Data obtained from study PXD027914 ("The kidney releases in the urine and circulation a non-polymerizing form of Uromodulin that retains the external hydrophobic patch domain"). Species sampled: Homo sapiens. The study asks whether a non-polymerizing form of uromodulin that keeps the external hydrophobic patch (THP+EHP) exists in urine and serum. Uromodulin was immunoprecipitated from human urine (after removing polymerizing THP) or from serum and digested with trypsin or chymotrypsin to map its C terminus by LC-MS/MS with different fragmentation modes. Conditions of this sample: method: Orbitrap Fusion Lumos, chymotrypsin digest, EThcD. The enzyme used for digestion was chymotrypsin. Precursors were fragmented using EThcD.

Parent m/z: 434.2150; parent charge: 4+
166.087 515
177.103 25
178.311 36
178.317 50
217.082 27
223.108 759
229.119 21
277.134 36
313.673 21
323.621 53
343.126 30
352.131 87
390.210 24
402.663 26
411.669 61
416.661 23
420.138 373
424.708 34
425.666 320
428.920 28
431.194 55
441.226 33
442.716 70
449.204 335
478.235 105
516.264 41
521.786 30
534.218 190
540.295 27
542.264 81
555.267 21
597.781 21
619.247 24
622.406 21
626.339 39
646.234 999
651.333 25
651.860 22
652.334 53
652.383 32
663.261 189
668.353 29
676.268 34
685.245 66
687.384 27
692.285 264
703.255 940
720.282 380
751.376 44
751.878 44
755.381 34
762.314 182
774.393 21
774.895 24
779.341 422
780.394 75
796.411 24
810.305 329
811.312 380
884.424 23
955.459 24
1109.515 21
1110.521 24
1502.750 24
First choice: TDRHVEEAQQVVHW - 90%
PTMs: none
Error: +1.6 ppm
Intensity explained: 11%
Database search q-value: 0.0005
Protein: Matrix remodeling-associated protein 8 (MXRA8, Q9BRK3)
Position in protein: 194-207
Taxon: Homo sapiens
Neutral mass: 1732.831 Da
Order not fixed by the main ion series: T1-D2, H4-V5, V12-H13
Fragment annotation: b2 at 217.082, c5(2+) at 313.673, c3 at 390.210, y3 at 441.226, c7(2+) at 442.716, c8(2+) at 478.235, c13(3+) at 516.264, y4 at 540.295, c9(2+) at 542.264, z9(2+) at 555.267, b10(2+) at 597.781, c5 at 626.339, z5 at 652.334, y5 at 668.353, z12(2+) at 751.376, z12(2+) iso1 at 751.878, c6 at 755.381, z6 at 780.394, y6 at 796.411, c7 at 884.424, c8 at 955.459, z9 at 1109.515, z9+H at 1110.521, z12+H at 1502.750